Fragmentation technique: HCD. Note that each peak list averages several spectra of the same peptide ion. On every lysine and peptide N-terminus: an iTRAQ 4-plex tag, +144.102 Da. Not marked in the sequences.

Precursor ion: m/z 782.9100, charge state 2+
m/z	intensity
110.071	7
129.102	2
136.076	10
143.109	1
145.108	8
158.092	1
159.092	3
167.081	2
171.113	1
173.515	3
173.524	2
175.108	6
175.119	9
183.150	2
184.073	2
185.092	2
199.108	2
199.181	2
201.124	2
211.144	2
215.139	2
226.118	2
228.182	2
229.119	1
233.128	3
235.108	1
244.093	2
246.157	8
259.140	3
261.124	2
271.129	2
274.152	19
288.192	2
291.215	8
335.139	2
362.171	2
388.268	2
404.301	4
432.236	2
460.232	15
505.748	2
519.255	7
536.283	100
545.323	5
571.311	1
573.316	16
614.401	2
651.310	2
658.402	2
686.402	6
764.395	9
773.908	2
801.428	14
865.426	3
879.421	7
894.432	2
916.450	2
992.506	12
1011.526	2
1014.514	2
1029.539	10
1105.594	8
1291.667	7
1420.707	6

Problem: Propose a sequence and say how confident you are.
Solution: EWLLDLDPYTR
Confidence: very strong, 99%

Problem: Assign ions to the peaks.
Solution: 136.076 [imm(Y)], 145.108 [whole tag], 158.092 [y1-NH3], 159.092 [imm(W)], 175.119 [y1], 201.124 [int LD-CO], 229.119 [int LD], 233.128 [int PY-CO], 246.157 [a1], 259.140 [y2-NH3], 261.124 [int PY], 274.152 [b1], 362.171 [int PYT], 432.236 [a2], 460.232 [b2], 519.255 [y4-NH3], 536.283 [y4], 545.323 [a3], 573.316 [b3], 651.310 [y5], 658.402 [a4], 686.402 [b4], 764.395 [y6], 773.908 [precursor-H2O^2], 801.428 [b5], 879.421 [y7], 992.506 [y8], 1011.526 [b7-H2O], 1029.539 [b7], 1105.594 [y9], 1291.667 [y10]

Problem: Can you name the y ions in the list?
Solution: y1, y4, y5, y6, y7, y8, y9 and y10.

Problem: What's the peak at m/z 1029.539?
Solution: m/z 1029.539: b7, the first 7 residues (EWLLDLD), charge 1+.